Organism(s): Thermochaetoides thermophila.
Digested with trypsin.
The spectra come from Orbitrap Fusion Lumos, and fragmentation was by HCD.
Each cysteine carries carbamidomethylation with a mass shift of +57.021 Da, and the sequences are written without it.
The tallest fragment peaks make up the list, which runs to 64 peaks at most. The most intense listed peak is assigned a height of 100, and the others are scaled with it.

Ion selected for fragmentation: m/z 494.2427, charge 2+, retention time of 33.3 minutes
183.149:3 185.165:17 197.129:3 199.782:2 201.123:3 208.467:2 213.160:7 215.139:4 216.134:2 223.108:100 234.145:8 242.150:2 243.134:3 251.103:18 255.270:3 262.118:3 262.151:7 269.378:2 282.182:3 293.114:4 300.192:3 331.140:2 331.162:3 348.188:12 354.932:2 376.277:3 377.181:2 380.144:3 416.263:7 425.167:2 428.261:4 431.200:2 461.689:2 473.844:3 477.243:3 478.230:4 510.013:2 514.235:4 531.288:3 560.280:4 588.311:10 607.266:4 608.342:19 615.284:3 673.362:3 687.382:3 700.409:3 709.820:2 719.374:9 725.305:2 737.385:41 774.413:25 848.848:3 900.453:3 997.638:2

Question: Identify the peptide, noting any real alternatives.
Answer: SYELFNSK
Est. probability: 99%

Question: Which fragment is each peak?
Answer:
m/z 215.139: EL-CO internal
m/z 216.134: y2-H2O
m/z 223.108: a2
m/z 234.145: y2
m/z 243.134: EL internal
m/z 251.103: b2
m/z 262.118: FN internal
m/z 293.114: YE internal
m/z 331.162: y3-NH3
m/z 348.188: y3
m/z 380.144: b3
m/z 477.243: y4-H2O
m/z 478.230: y4-NH3
m/z 608.342: y5
m/z 719.374: y6-H2O
m/z 737.385: y6
m/z 900.453: y7
Apparently also in the isolation window: VLSVGDGIAR, 2+, precursor 493.78. Ions: b2 213.160, b3 300.192, y4 416.263, y5 531.288, y6 588.311, y7 687.382, y8 774.413